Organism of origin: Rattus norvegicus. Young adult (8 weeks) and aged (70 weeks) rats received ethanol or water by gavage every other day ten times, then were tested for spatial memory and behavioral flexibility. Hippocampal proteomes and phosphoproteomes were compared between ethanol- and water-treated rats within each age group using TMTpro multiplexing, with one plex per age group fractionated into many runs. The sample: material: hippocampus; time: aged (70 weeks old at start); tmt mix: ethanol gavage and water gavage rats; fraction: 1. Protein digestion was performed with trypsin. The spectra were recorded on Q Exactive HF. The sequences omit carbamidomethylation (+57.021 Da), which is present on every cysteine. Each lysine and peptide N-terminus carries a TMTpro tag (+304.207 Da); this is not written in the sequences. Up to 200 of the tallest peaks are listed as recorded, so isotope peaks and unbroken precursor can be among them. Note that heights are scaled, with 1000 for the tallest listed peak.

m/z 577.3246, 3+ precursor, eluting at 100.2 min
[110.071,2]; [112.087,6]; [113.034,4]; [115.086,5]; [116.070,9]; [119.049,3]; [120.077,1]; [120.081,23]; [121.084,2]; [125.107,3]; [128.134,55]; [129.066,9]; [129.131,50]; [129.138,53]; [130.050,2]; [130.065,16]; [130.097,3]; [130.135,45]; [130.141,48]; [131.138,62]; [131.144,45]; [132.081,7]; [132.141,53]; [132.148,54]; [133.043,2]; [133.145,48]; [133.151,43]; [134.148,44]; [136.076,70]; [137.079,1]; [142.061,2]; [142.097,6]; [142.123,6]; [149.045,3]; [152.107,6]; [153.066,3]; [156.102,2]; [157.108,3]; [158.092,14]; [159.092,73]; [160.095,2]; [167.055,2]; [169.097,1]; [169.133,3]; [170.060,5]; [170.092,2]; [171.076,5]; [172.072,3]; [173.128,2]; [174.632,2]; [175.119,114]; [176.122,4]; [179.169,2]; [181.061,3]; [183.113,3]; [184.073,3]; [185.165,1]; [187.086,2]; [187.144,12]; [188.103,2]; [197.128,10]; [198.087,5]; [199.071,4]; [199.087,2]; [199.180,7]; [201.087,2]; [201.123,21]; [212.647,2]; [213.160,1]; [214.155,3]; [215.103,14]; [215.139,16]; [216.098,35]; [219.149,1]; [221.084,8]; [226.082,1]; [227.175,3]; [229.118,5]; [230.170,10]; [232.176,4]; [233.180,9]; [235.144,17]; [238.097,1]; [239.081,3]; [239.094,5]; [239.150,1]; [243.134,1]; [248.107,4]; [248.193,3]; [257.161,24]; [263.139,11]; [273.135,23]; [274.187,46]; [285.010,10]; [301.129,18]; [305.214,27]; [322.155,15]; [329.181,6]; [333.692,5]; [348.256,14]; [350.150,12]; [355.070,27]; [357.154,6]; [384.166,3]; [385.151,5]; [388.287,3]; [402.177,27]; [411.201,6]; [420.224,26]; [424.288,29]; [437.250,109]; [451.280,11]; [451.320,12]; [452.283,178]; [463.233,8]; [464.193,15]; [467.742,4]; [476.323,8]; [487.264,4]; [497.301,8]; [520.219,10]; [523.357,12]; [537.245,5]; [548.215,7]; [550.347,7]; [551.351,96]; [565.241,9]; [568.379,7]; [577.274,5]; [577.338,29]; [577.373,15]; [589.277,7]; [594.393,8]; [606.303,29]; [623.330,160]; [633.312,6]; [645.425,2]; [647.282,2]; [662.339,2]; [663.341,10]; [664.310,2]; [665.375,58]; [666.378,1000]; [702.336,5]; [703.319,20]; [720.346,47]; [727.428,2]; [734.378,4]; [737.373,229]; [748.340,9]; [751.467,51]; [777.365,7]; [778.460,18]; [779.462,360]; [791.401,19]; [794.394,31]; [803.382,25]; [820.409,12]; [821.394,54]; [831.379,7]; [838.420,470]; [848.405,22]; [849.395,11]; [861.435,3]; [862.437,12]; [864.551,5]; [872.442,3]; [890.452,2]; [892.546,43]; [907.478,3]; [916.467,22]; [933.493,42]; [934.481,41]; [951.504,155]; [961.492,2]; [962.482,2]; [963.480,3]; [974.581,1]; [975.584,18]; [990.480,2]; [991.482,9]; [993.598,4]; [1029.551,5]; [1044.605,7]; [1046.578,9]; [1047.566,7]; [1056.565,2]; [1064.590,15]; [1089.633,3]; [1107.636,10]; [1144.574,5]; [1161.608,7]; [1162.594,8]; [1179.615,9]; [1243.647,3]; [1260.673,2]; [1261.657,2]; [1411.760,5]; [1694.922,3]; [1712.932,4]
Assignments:
m/z 175.119: y1 +R
m/z 274.187: y2 +V
m/z 437.250: y3 +Y
m/z 623.330: y4 +W
m/z 737.373: y5 +N
m/z 838.420: y6 +T
m/z 951.504: y7 +L
m/z 1064.590: y8 +I
m/z 1179.615: y9 +D
m/z 452.283: b1 +F
m/z 551.351: b2 +V
m/z 666.378: b3 +D
m/z 779.462: b4 +I
m/z 892.546: b5 +L
m/z 993.598: b6 +T
m/z 1107.636: b7 +N
m/z 157.108: y1-H2O
m/z 158.092: y1-NH3
m/z 257.161: y2-NH3
m/z 420.224: y3-NH3
m/z 606.303: y4-NH3
m/z 720.346: y5-NH3
m/z 820.409: y6-H2O
m/z 821.394: y6-NH3
m/z 411.201: y6-NH3^2
m/z 933.493: y7-H2O
m/z 934.481: y7-NH3
m/z 467.742: y7-NH3^2
m/z 1046.578: y8-H2O
m/z 1047.566: y8-NH3
m/z 1161.608: y9-H2O
m/z 1162.594: y9-NH3
m/z 1260.673: y10-H2O
m/z 1261.657: y10-NH3
m/z 975.584: b6-H2O
m/z 1089.633: b7-H2O
m/z 424.288: a1
m/z 523.357: a2
m/z 751.467: a4
m/z 864.551: a5
m/z 187.144: int LT-CO
m/z 188.103: int TN-CO
m/z 197.128: int LT-H2O
m/z 198.087: int TN-H2O
m/z 199.180: int IL-CO
m/z 201.123: int DI-CO
m/z 215.103: int VD
m/z 215.139: int LT
m/z 216.098: int TN
m/z 227.175: int IL
m/z 229.118: int DI
m/z 235.144: int YV-CO
m/z 263.139: int YV
m/z 273.135: int NW-CO
m/z 301.129: int NW
m/z 322.155: int WY-CO
m/z 329.181: int LTN
m/z 350.150: int WY
m/z 384.166: int TNW-H2O
m/z 402.177: int TNW
m/z 464.193: int NWY
m/z 565.241: int TNWY
m/z 112.087: immonium R-NH3
m/z 120.081: immonium F
m/z 136.076: immonium Y
m/z 159.092: immonium W
m/z 305.214: tag ion
m/z 128.134: reporter
m/z 129.131: reporter
m/z 129.138: reporter
m/z 130.135: reporter
m/z 130.141: reporter
m/z 131.138: reporter
m/z 131.144: reporter
m/z 132.141: reporter
m/z 132.148: reporter
m/z 133.145: reporter
m/z 133.151: reporter
m/z 134.148: reporter
m/z 121.084: immonium F isotope
m/z 137.079: immonium Y isotope
m/z 160.095: immonium W isotope
m/z 176.122: y1 isotope
Candidate sequences: {"FVDILTNWYVR": "confident"}
PTMs: only the fixed ones | Mass error: -0.2 ppm | Matched intensity: 85% | Bonds covered: 10 of 10 | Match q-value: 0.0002 | Measured neutral mass: 1728.952 Da